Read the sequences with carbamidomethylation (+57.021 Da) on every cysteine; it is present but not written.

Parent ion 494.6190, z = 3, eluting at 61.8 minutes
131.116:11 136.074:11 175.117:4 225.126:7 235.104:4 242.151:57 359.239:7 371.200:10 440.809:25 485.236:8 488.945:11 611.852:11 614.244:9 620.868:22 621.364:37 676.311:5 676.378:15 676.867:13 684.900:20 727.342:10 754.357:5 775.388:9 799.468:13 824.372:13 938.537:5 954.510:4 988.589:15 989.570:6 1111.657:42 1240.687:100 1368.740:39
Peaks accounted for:
175.12	y1 +R
359.24	y3 +AL
799.47	y7
1111.66	y10 +GVR
1240.69	y11 +E
1368.74	y12 +Q
242.15	b2 +LQ
371.20	b3 +E
938.54	y8-17
611.85	y11-18(2+)
676.38	y12-17(2+)
225.13	b2-17
488.95	prec-17(3+)
Peptide call: LQEGVRPTLEALR (confidence 0.99)
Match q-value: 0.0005; Taxon: Fasciola hepatica; Observed mass: 1480.835 Da

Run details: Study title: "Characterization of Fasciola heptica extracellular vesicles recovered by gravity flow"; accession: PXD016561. The material is from Fasciola hepatica. The sample: material: extracellular vesicles from excretory-secretory products; time: adult stage, 5 h culture; extract: gravity flow dialysis isolation. The proteins were cleaved with trypsin.